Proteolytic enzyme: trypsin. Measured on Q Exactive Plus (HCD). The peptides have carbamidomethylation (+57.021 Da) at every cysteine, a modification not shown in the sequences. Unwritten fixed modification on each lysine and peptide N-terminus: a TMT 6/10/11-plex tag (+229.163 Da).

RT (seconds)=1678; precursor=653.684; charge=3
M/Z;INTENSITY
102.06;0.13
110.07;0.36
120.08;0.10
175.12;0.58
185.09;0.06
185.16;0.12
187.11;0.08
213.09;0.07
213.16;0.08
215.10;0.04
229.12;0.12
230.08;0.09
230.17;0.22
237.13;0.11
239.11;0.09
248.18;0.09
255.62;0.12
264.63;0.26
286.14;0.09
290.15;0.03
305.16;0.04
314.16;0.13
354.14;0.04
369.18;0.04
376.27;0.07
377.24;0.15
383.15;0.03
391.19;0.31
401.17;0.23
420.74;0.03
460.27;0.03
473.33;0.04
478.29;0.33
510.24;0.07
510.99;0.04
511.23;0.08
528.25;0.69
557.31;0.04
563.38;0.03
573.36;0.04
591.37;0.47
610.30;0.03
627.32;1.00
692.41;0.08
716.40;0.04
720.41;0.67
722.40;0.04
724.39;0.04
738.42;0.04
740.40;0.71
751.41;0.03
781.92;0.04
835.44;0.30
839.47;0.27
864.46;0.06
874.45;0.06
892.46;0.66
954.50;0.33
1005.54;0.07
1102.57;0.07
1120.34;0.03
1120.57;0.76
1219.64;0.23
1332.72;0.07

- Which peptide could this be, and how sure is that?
  FTLEN[Deamidated]GLDVIVHTDR, probability 0.99

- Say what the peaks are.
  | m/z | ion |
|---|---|
| 175.12 | y1 |
| 290.15 | y2 |
| 391.19 | y3 |
| 528.25 | y4 |
| 264.63 | y4^2 |
| 627.32 | y5 |
| 314.16 | y5^2 |
| 740.40 | y6 |
| 839.47 | y7 |
| 954.50 | y8 |
| 377.24 | b1 |
| 478.29 | b2 |
| 591.37 | b3 |
| 720.41 | b4 |
| 835.44 | b5 |
| 892.46 | b6 |
| 1005.54 | b7 |
| 1120.57 | b8 |
| 1219.64 | b9 |
| 1332.72 | b10 |
| 510.24 | y4-H2O |
| 511.23 | y4-NH3 |
| 255.62 | y4-H2O^2 |
| 610.30 | y5-NH3 |
| 305.16 | y5-H2O^2 |
| 460.27 | b2-H2O |
| 573.36 | b3-H2O |
| 874.45 | b6-H2O |
| 1102.57 | b8-H2O |
| 563.38 | a3 |
| 692.41 | a4 |
| 864.46 | a6 |
| 185.16 | internal VI-CO |
| 187.11 | internal DV-CO |
| 213.16 | internal VI |
| 215.10 | internal DV |
| 229.12 | internal LD |
| 237.13 | internal VH |
| 239.11 | internal HT |
| 286.14 | internal N[Deamidated]GL |
| 354.14 | internal HTD |
| 401.17 | internal N[Deamidated]GLD |
| 102.06 | Imm-E |
| 110.07 | Imm-H |
| 120.08 | Imm-F |
| 230.17 | intact tag |

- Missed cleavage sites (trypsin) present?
  None were missed.

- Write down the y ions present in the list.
  y1, y2, y3, y4, y5, y6, y7 and y8.

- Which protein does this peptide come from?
  Insulinase family protein (D0Y83_06820, A0A5P6NAF5), residues 57 to 71; the same sequence is also encoded elsewhere (other genes: 1).